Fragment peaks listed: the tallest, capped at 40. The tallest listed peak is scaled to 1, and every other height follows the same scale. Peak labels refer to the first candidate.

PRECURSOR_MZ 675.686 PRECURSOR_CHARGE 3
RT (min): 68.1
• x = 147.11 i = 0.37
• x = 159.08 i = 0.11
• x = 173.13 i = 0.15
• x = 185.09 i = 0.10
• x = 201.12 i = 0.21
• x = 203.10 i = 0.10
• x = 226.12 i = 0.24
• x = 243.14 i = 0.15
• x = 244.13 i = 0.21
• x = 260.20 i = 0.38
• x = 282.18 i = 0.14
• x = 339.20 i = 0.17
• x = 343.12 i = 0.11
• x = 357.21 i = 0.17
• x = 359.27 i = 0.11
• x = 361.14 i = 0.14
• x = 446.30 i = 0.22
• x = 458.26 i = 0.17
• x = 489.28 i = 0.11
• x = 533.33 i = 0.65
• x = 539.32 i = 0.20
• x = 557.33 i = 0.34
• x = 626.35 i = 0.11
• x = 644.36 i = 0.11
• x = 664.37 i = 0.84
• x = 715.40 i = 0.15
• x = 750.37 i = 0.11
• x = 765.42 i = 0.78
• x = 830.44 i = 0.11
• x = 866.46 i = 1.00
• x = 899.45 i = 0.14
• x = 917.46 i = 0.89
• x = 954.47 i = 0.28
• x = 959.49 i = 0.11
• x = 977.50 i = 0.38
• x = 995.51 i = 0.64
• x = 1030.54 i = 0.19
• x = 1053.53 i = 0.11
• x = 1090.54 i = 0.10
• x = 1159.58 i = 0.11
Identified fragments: 147.11 = y1, 260.20 = y2, 359.27 = y3, 446.30 = y4, 533.33 = y5, 664.37 = y6, 765.42 = y7, 866.46 = y8, 995.51 = y9, 244.13 = b2, 357.21 = b3, 458.26 = b4, 557.33 = b5, 644.36 = b6, 715.40 = b7, 917.46 = b9, 1030.54 = b10, 1159.58 = b11, 977.50 = y9-H2O, 226.12 = b2-H2O, 339.20 = b3-H2O, 539.32 = b5-H2O, 626.35 = b6-H2O, 899.45 = b9-H2O, 159.08 = SA internal, 173.13 = TV-CO internal, 185.09 = TT-H2O internal, 201.12 = TV internal, 203.10 = TT internal, 243.14 = LE internal, 361.14 = SASD internal
Proposed sequence: DKLTVSASDLETTMSSVIK
Posterior probability: 99%
PTMs: none | Molecular formula: C85H149N21O33S | Monoisotopic mass: 2024.0347 Da | Matched intensity: 89% | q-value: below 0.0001 | Observed mass: 2024.036 Da

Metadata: The sample was prepared from Maribacter sp. MAR_2009_72. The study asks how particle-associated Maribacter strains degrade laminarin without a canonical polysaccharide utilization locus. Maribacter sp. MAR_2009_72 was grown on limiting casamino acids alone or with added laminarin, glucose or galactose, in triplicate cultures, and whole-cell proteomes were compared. Sample details: strain: MAR_2009_72 (DSM 29384); material: cells; medium: HaHa_100V with 0.3 g/L casamino acids; treatment: galactose; dose: 2 g/L; time: harvest at OD600 0.25. The digesting enzyme was trypsin. Instrument = Q Exactive HF; fragmentation = HCD.